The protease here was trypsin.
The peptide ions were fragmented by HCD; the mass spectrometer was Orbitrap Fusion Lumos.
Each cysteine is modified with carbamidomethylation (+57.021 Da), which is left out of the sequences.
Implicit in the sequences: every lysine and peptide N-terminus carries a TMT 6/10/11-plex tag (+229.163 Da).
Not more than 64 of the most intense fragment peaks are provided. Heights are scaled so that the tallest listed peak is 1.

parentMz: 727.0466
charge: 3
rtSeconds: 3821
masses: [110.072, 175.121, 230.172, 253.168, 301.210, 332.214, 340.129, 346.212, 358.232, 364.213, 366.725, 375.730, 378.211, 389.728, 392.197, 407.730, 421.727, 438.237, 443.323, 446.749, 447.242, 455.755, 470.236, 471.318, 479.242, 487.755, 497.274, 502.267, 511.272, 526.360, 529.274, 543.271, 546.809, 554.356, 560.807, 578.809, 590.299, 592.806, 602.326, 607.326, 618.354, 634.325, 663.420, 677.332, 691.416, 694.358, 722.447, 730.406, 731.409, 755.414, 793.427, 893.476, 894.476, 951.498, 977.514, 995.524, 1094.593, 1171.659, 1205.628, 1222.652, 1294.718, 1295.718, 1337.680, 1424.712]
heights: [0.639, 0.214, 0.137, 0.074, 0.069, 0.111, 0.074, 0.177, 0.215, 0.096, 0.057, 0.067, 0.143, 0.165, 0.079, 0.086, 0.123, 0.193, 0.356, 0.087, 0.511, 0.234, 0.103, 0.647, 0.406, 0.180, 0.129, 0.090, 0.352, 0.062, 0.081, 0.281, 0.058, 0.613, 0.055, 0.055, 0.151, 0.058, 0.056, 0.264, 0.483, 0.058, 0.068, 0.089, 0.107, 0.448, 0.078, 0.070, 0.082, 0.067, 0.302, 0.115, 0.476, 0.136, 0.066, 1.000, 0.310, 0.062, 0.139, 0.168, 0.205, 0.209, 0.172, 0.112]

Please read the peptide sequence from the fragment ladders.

The precursor at m/z 727.0466, charge 3+, has a neutral mass of 2178.118 Da.

In the y series, reading runs from the C-terminus and begins at water plus a proton (19.018):
y1 175.121: +156.103 = R
y? 607.326: +432.205 = an unassigned stretch
y? 694.358: +87.032 = S
y? 793.427: +99.069 = V
y? 894.476: +101.049 = T
y? 995.524: +101.048 = T
y? 1094.593: +99.069 = V
y? 1222.652: +128.059 = Q
y? 1337.680: +115.028 = D
y? 1424.712: +87.032 = S
Intact peptide (MH+) less the final y ion: 754.41 = an unassigned stretch

For the b series, read from the N-terminus and start from a proton (1.007):
b1 301.210: +300.203 = A with the terminal +229.16
b2 358.232: +57.022 = G
b3 471.318: +113.086 = L/I
b4 618.354: +147.036 = M(+15.99)
b5 755.414: +137.060 = H

Sequence with mass gaps: AGLM(ox)HSDQVTTVS[432.205]R. L = Leu or Ile.

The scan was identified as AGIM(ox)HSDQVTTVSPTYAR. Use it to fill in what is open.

The gap of 432.205 is PTYA, calculated 432.201.
The peptide's calculated mass is 2178.094 Da.

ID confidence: 0.99
Assignments:
- 175.12: y1
- 607.33: y5
- 694.36: y6
- 793.43: y7
- 894.48: y8
- 995.52: y9
- 1094.59: y10
- 1222.65: y11
- 1337.68: y12
- 1424.71: y13
- 301.21: b1
- 358.23: b2
- 471.32: b3
- 618.35: b4
- 755.41: b5
- 378.21: b5^2+
- 421.73: b6^2+
- 479.24: b7^2+
- 543.27: b8^2+
- 592.81: b9^2+
- 392.20: y3-NH3
- 590.30: y5-NH3
- 677.33: y6-NH3
- 977.51: y9-H2O
- 1205.63: y11-NH3
- 554.36: b4-CH4SO
- 691.42: b5-CH4SO
- 893.48: b7-CH4SO
- 470.24: b7-H2O^2+
- 634.33: b10-H2O^2+
- 443.32: a3
- 340.13: internal HSD
- 110.07: Imm-H
- 230.17: tag ion